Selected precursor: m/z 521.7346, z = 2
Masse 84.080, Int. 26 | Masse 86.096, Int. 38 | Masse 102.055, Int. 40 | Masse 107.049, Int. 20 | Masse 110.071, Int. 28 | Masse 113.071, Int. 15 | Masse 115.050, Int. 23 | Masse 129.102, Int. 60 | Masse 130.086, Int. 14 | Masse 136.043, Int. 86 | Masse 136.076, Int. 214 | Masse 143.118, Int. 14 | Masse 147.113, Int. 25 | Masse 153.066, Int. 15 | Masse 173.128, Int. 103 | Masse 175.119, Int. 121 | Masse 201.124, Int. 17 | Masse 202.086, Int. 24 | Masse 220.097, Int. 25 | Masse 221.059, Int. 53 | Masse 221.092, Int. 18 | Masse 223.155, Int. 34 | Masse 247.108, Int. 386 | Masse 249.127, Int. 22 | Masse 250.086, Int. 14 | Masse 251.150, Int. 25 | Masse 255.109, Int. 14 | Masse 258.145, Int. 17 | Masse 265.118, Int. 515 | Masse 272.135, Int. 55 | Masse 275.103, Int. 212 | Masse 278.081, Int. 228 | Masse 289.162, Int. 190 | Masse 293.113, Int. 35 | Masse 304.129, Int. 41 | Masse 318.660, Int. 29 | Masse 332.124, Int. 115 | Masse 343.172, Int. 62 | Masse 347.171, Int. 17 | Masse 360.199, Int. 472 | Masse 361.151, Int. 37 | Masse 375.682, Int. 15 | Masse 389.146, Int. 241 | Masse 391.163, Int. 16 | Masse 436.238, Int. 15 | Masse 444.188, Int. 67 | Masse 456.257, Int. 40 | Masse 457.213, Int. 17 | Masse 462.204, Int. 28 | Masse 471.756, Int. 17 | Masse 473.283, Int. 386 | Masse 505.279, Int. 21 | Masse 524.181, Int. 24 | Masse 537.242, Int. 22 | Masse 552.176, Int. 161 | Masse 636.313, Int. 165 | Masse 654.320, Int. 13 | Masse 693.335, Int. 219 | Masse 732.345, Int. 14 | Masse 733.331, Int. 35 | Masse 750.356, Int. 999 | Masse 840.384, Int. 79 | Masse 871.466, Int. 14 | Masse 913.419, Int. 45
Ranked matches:
* EYGGM(diox)LANR (90%)
Monoisotopic mass: 1041.4549 Da
Precursor error: -0.3 ppm
Matched intensity: 78%
Cleavages seen: 8 of 8
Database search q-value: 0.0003
Source protein: succinate dehydrogenase (sdhA, A0A0S3UKA6)
Protein positions: 139-147
Organism: Prevotella intermedia
Assigned peaks: 86.096 immonium L/I | 102.055 a1+ | 115.050 int(GG) | 136.076 immonium Y | 175.119 y1+ | 221.059 int(GM(diox)) | 221.092 int(YG) | 265.118 a2+ | 272.135 y2-NH3+ | 275.103 b2-H2O+ | 278.081 int(GGM(diox)) | 289.162 y2+ | 293.113 b2+ | 318.660 y5++ | 332.124 b3-H2O+ | 343.172 y3-NH3+ | 347.171 y6++ | 360.199 y3+ | 375.682 y7++ | 389.146 b4-H2O+ | 391.163 int(GGM(diox)L) | 456.257 y4-NH3+ | 457.213 y8++ | 462.204 int(M(diox)LAN) | 473.283 y4+ | 552.176 b5-H2O+ | 636.313 y5+ | 693.335 y6+ | 733.331 y7-NH3+ | 750.356 y7+ | 913.419 y8+

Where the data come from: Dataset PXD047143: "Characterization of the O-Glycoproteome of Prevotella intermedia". Taxon: Prevotella intermedia ATCC 25611 = DSM 20706. Sample conditions: strain: ATCC 25611. Protease used: trypsin. Measurements were performed with Orbitrap Fusion Lumos as the instrument.